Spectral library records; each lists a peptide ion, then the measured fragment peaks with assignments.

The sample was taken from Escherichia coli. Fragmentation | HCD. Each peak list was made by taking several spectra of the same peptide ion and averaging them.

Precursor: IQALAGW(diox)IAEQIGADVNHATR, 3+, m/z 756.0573
120.081(10%)
128.392(4%)
129.103(5%)
131.118(5%)
136.076(2%)
173.129(4%)
175.120(12%) (y1)
183.113(3%)
197.129(8%)
199.181(3%)
201.124(11%)
215.139(50%)
225.124(16%) (b2-NH3)
243.134(83%)
258.145(2%)
292.129(5%)
303.178(9%)
303.407(3%)
303.451(6%)
310.212(6%)
338.208(10%)
356.218(11%)
363.167(3%)
369.177(3%)
377.219(4%)
387.188(2%)
407.229(5%)
416.262(17%)
425.241(7%)
443.250(4%)
464.251(8%)
478.191(3%)
482.262(6%)
506.263(2%)
515.330(10%)
534.257(5%)
629.330(3%)
634.836(3%)
678.393(23%)
691.351(3%) (y13++)
697.375(3%) (y6)
793.420(29%)
812.402(3%) (y7)
864.458(53%)
883.427(3%) (y8)
885.435(3%) (y16++)
885.935(4%) (y16++ 13C)
901.494(3%)
920.949(5%) (y17++)
940.460(14%) (y9)
977.481(3%) (y18++)
984.514(2%)
1011.525(25%)
1013.008(7%) (y19++)
1053.549(5%) (y10)
1054.536(3%) (y10 13C)
1068.547(51%) (b10-NH3)
1095.581(3%)
1137.571(4%)
1155.580(100%)
1181.602(3%) (y11)
1268.666(21%)
1310.638(3%) (y12)
1381.696(4%) (y13)
Confidence: 99%

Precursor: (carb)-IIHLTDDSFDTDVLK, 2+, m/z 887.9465
129.103(40%) (a1)
130.087(18%) (y1-NH3)
136.076(24%)
147.113(35%) (y1)
157.097(25%) (b1)
166.061(9%)
175.119(10%)
211.144(8%)
223.156(29%) (int(IH-CO))
229.155(15%)
244.130(14%)
251.150(64%) (int(IH))
260.197(37%) (y2)
270.181(8%) (b2)
279.146(8%)
283.141(15%)
334.178(16%)
359.266(19%) (y3)
364.235(41%) (int(IHL))
379.245(14%) (a3)
390.213(12%)
407.241(97%) (b3)
446.204(10%)
474.292(10%) (y4)
490.267(11%)
520.326(29%) (b4)
575.342(33%) (y5)
621.374(9%) (b5)
690.368(9%) (y6)
744.366(33%)
744.856(9%)
745.383(8%)
753.360(71%) (y13++)
779.952(8%)
809.903(16%) (y14++)
836.499(12%)
851.429(10%) (b7)
866.445(14%)
879.450(9%)
891.449(10%)
924.469(22%) (y8)
931.377(8%)
938.459(10%) (b8)
951.032(13%)
992.513(12%)
1008.548(31%)
1039.497(20%) (y9)
1045.567(10%)
1065.085(17%)
1071.531(26%)
1072.533(45%)
1115.616(11%)
1147.450(12%)
1154.522(24%) (y10)
1164.580(10%)
1200.555(10%) (b10)
1246.519(9%)
1255.571(100%) (y11)
1293.629(8%)
1327.693(11%)
1359.611(9%)
1368.656(67%) (y12)
1416.630(20%) (b12)
1505.715(20%) (y13)
Confidence: 99%

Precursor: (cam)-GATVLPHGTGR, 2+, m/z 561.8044
84.081(5%)
86.097(6%) (imm(L/I))
87.056(6%) (a1)
101.071(2%)
110.072(6%) (imm(H))
117.066(2%)
120.081(8%)
124.445(12%)
124.453(7%)
124.461(3%)
124.470(2%)
124.479(7%)
127.050(7%)
129.102(11%)
130.086(4%)
145.061(5%)
147.113(10%)
158.092(44%) (a2)
171.076(2%)
173.056(13%)
173.092(2%) (int(AT))
173.128(4%) (int(TV-CO))
175.119(11%) (y1)
186.087(26%) (b2)
201.123(7%) (int(TV))
221.128(15%)
230.077(5%)
235.118(2%) (int(PH))
242.113(1%)
246.156(3%)
254.150(3%)
259.140(1%) (a3)
264.138(4%) (y5++)
269.124(36%) (b3-H2O)
271.103(4%)
281.088(2%)
287.135(19%) (b3)
299.098(3%)
301.770(6%)
301.792(12%)
312.664(7%) (y6++)
323.170(2%)
340.198(11%)
341.181(3%)
347.203(7%)
358.207(2%) (a4)
368.193(48%) (b4-H2O)
386.203(9%) (b4)
390.209(8%) (y4)
460.288(11%)
481.276(3%) (b5-H2O)
527.268(6%) (y5)
573.324(4%)
575.314(15%)
607.294(3%) (y6-NH3)
624.321(100%) (y6)
704.357(13%)
737.406(29%) (y7)
805.405(14%)
836.473(12%) (y8)
873.503(3%)
892.435(6%)
937.521(19%) (y9)
949.457(6%)
Confidence: 99%

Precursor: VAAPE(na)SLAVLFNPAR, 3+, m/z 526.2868
102.055(5%)
110.072(18%)
112.087(7%) (imm(R-NH3))
115.087(8%)
116.071(9%)
120.081(45%) (imm(F))
129.103(13%)
130.087(7%)
136.076(15%)
141.103(9%)
143.118(68%) (a2)
147.113(6%)
158.093(7%) (y1-NH3)
159.092(7%)
169.134(6%)
171.113(100%) (b2)
173.129(11%) (int(SL-CO))
175.119(71%) (y1)
185.165(9%)
187.145(6%)
197.129(8%)
199.108(18%)
201.124(9%) (int(SL))
212.104(7%) (int(NP))
227.103(14%)
233.165(7%)
242.151(8%) (b3)
314.135(8%)
326.181(16%) (y3-NH3)
343.209(26%) (y3)
440.228(25%) (y4-NH3)
445.907(14%) (y12+++)
457.253(18%) (y4)
511.791(6%)
555.309(54%)
604.322(31%) (y5)
610.823(10%) (y11-H2O++)
614.320(7%)
619.830(48%) (y11++)
632.328(14%)
659.350(7%) (y12-H2O++)
660.330(8%)
662.347(6%) (a7)
668.356(92%) (y12++)
690.345(6%) (b7)
703.874(59%) (y13++)
717.404(16%) (y6)
722.361(6%)
724.383(6%)
733.383(10%) (a8)
739.393(56%) (y14++)
761.381(10%) (b8)
821.431(6%)
832.454(14%) (a9)
849.461(5%)
860.451(8%) (b9)
892.469(9%)
945.541(6%)
1092.590(8%)
1133.598(8%)
1179.617(6%)
1204.640(6%)
1221.639(6%)
1275.679(6%)
Confidence: 99%